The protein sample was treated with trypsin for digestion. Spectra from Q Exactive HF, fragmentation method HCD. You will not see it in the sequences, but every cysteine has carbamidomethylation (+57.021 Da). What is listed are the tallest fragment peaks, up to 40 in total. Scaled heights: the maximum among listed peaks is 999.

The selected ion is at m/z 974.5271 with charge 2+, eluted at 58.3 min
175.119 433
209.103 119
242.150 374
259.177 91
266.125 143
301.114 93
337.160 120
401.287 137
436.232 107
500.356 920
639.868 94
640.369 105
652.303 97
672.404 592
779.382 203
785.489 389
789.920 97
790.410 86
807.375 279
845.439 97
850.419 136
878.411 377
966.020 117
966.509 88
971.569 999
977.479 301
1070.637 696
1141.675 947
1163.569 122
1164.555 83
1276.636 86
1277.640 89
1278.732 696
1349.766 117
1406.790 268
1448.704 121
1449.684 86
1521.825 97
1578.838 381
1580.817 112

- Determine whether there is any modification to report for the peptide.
  No modifications to list.

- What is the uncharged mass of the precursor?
  A neutral mass of 1947.040 Da follows from (m/z − 1.00728) × 2.

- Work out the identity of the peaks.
  y1 +R = 175.119; y3 +LI = 401.287; y4 +V = 500.356; y6 +GD = 672.404; y7 +I = 785.489; y8 +W = 971.569; y9 +V = 1070.637; y10 +A = 1141.675; y11 +H = 1278.732; y11++ = 639.868; y12 +A = 1349.766; y13 +G = 1406.790; y14 +D = 1521.825; y15 +G = 1578.838; y15++ = 789.920; b3 +GAL = 242.150; b9 = 807.375; b10 +A = 878.411; b11 +V = 977.479; b12 +W = 1163.569; b13 +I = 1276.636; b15 +GD = 1448.704; y16-NH3++ = 845.439; b8-H2O = 652.303; a9 = 779.382; a10 = 850.419; precursor-NH3++ = 966.020; int. AH = 209.103; int. GAH = 266.125; int. QGD = 301.114; int. GAHA = 337.160; y11++ isotope = 640.369; b13 isotope = 1277.640

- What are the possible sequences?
  GALQGDGAHAVWIGDVLIR, almost certain

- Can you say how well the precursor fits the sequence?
  m/z (calc) = 974.5236; error = +3.6 ppm.